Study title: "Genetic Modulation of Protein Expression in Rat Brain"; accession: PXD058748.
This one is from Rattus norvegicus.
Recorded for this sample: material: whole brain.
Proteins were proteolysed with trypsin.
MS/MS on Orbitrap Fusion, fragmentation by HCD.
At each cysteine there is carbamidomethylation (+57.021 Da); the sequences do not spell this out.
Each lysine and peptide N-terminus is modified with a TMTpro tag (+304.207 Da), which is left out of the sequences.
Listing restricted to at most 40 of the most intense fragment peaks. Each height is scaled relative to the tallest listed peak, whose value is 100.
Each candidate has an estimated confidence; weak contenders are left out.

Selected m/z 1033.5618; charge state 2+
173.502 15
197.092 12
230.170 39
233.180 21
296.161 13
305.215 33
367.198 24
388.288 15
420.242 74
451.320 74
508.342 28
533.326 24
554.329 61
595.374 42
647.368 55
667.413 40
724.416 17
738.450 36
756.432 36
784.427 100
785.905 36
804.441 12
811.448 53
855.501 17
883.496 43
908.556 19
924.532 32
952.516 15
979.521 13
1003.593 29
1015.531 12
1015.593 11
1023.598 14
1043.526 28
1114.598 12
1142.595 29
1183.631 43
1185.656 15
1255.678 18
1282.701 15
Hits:
#1 DLNHVCVISESGK, 99%
Observed mass: 2065.109 Da
Fragment annotation:
173.502 15 ?
197.092 12 ?
230.170 39 ?
233.180 21 ?
296.161 13 ?
305.215 33 whole tag
367.198 24 ?
388.288 15 ?
420.242 74 b1
451.320 74 y1
508.342 28 y2
533.326 24 b2
554.329 61 ?
595.374 42 y3
647.368 55 b3
667.413 40 ?
724.416 17 y4
738.450 36 ?
756.432 36 a4
784.427 100 b4
785.905 36 ?
804.441 12 ?
811.448 53 y5
855.501 17 a5
883.496 43 b5
908.556 19 ?
924.532 32 y6
952.516 15 ?
979.521 13 ?
1003.593 29 ?
1015.531 12 a6
1015.593 11 ?
1023.598 14 y7
1043.526 28 b6
1114.598 12 a7
1142.595 29 b7
1183.631 43 y8
1185.656 15 ?
1255.678 18 b8
1282.701 15 y9